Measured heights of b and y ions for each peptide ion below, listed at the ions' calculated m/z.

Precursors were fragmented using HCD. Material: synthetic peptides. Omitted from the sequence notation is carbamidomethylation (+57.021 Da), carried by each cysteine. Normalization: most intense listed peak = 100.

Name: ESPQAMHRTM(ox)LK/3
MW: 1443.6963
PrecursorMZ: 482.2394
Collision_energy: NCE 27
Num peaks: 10
147.113 4 y1
217.082 9 b2
332.694 2 y5(2+)
401.224 9 y6(2+)
466.744 17 y7(2+)
502.262 48 y8(2+)
566.292 22 y9(2+)
614.818 100 y10(2+)
649.803 4 b11(2+)
658.334 6 y11(2+)

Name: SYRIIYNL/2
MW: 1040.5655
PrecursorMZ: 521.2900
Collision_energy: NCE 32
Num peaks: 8
132.102 20 y1
246.145 18 y2
407.204 20 b3
520.288 31 b4
633.372 100 b5
791.477 7 y6
796.435 68 b6
910.478 56 b7

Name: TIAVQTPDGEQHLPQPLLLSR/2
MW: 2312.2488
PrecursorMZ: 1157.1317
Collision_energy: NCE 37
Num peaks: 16
175.119 15 y1
215.139 65 b2
262.151 12 y2
286.176 81 b3
375.235 14 y3
385.245 11 b4
488.319 10 y4
698.456 31 y6
826.515 5 y7
923.567 100 y8
1036.651 20 y9
1173.710 11 y10
1301.769 6 y11
1487.833 13 y13
1699.913 16 y15
1800.960 5 y16

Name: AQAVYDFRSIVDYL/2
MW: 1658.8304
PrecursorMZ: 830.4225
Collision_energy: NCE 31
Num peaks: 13
136.074 55 immonium Y
200.103 91 b2
271.140 100 b3
295.165 27 y2
370.208 18 b4
1012.546 27 y8
1127.573 14 y9
1151.584 9 b10
1250.653 14 b11
1290.636 36 y10
1365.680 18 b12
1389.705 18 y11
1460.742 23 y12

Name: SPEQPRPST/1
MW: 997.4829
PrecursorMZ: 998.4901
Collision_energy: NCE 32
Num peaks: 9
185.092 14 b2
304.150 45 y3
314.135 22 b3
442.193 43 b4
557.304 42 y5
685.363 100 y6
695.347 87 b6
814.405 18 y7
879.432 20 b8

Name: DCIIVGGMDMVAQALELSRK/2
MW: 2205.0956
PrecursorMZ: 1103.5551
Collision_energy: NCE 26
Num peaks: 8
389.149 100 b3
502.233 100 b4
601.301 33 b5
852.942 33 y16(2+)
909.484 67 y17(2+)
1015.589 33 y9
1046.042 33 y19(2+)
1605.809 67 y15

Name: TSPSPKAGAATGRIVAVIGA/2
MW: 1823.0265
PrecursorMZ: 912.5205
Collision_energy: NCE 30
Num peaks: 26
189.087 9 b2
260.160 17 y3
373.172 13 b4
430.266 4 y5
591.815 9 b13(2+)
598.320 4 b6
669.357 22 b7
697.891 17 b15(2+)
726.438 70 y16(2+)
733.410 43 b16(2+)
769.954 4 y17(2+)
782.944 100 b17(2+)
797.415 4 b9
818.481 100 y18(2+)
839.486 74 b18(2+)
855.541 9 y9
861.997 22 y19(2+)
867.997 17 b19(2+)
956.589 13 y10
1027.626 22 y11
1098.663 13 y12
1155.684 74 y13
1226.722 61 y14
1354.817 9 y15
1451.869 39 y16
1538.901 13 y17

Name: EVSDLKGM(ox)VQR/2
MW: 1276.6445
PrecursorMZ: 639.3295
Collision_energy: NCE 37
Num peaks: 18
175.119 77 y1
229.118 44 b2
303.178 14 y2
316.150 14 b3
367.703 26 y6(2+)
402.246 19 y3
424.245 23 y7(2+)
431.177 26 b4
481.758 7 y8(2+)
525.274 30 y9(2+)
544.261 7 b5
549.281 7 y4
574.808 9 y10(2+)
606.303 100 y5
734.398 51 y6
847.482 23 y7
962.509 16 y8
1049.541 35 y9

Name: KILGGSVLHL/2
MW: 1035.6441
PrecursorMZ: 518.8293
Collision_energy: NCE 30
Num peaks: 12
132.102 9 y1
242.186 17 b2
269.161 49 y2
355.270 6 b3
382.245 13 y3
453.282 29 b9(2+)
625.367 6 y6
655.414 5 b7
682.388 42 y7
768.498 28 b8
795.472 100 y8
908.556 32 y9

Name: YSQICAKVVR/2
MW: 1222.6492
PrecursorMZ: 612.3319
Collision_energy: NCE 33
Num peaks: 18
175.119 42 y1
251.103 10 b2
274.187 10 y2
366.713 8 y6(2+)
373.256 13 y3
379.161 16 b3
423.255 12 y7(2+)
487.284 17 y8(2+)
492.245 5 b4
501.351 13 y4
530.800 46 y9(2+)
572.388 25 y5
723.313 2 b6
732.419 100 y6
845.503 59 y7
950.476 3 b8
973.561 20 y8
1060.593 10 y9

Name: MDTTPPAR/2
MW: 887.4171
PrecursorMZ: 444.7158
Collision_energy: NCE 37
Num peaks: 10
175.119 25 y1
220.634 16 y4(2+)
246.156 3 y2
247.075 29 b2
343.209 23 y3
348.122 6 b3
440.262 100 y4
541.309 16 y5
642.357 39 y6
757.384 25 y7

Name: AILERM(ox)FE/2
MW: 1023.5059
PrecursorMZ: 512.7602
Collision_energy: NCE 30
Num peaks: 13
148.060 7 y1
185.128 38 b2
295.129 3 y2
298.213 5 b3
420.700 17 y6(2+)
477.242 3 y7(2+)
583.356 2 b5
598.265 12 y4
727.308 32 y5
730.392 5 b6
840.392 100 y6
877.460 3 b7
953.476 2 y7

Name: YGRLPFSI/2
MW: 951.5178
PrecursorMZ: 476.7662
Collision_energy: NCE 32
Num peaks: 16
132.102 69 y1
219.134 91 y2
221.092 2 b2
245.642 5 b4(2+)
294.169 35 b5(2+)
366.202 2 y3
367.703 6 b6(2+)
377.193 38 b3
411.219 11 b7(2+)
463.255 4 y4
490.277 41 b4
587.330 9 b5
732.440 3 y6
734.398 100 b6
789.462 23 y7
821.430 55 b7

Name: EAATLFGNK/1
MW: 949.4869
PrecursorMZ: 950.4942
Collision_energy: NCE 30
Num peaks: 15
147.113 10 y1
201.087 6 b2
261.156 21 y2
272.124 13 b3
318.177 55 y3
373.172 29 b4
465.246 100 y4
486.256 22 b5
578.330 33 y5
633.324 7 b6
679.377 31 y6
690.346 5 b7
750.414 16 y7
804.389 4 b8
821.452 5 y8